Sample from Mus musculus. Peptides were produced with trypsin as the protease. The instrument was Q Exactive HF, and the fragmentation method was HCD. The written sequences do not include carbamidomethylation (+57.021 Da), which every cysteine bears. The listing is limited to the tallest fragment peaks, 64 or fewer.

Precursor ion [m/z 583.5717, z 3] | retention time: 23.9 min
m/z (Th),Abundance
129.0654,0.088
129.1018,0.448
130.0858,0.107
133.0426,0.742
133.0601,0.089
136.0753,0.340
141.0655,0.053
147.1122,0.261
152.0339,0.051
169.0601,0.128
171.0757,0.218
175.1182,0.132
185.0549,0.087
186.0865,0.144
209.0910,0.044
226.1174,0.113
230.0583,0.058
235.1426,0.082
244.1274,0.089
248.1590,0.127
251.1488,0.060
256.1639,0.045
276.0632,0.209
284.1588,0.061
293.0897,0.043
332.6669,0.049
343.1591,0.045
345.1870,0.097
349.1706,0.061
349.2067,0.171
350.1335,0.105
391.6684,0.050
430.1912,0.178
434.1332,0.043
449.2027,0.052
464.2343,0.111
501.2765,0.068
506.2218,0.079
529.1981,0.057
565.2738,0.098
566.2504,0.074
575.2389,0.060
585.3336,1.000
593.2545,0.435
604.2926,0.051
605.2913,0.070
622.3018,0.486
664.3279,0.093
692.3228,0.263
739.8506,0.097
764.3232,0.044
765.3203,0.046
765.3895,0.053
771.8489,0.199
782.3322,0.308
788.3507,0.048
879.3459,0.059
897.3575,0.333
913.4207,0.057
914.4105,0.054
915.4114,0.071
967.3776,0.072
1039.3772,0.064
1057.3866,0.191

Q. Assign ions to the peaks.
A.
y1 +K 147.1122
y2 +T 248.1590
y3 +T 349.2067
y4 +D 464.2343
y6 +GT 622.3018
y7 +C 782.3322
y7^2+ 391.6684
y8 +D 897.3575
y9 +C 1057.3866
y9^2+ 529.1981
b2 +DK 244.1274
b4 +GE 430.1912
b5 +Y 593.2545
b6 +V 692.3228
b8 +CD 967.3776
y1-H2O 129.1018
y1-NH3 130.0858
y6-H2O 604.2926
y7-H2O 764.3232
y8-H2O 879.3459
y9-H2O 1039.3772
b2-H2O 226.1174
b5-H2O 575.2389
a6 664.3279
int CD 276.0632
int GEY 350.1335
int DCGT 434.1332
int GEYV 449.2027
imm(C(cam)) 133.0426
imm(Y) 136.0753

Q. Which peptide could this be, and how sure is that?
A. DKGEYVCDCGTDTTK, firm

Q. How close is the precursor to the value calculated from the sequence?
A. The m/z should be 583.5749 in theory, so the error is -5.5 ppm.

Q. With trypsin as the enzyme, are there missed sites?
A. 1 skipped, after K2.

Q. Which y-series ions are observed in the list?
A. y1, y2, y3, y4, y6, y7, y8 and y9.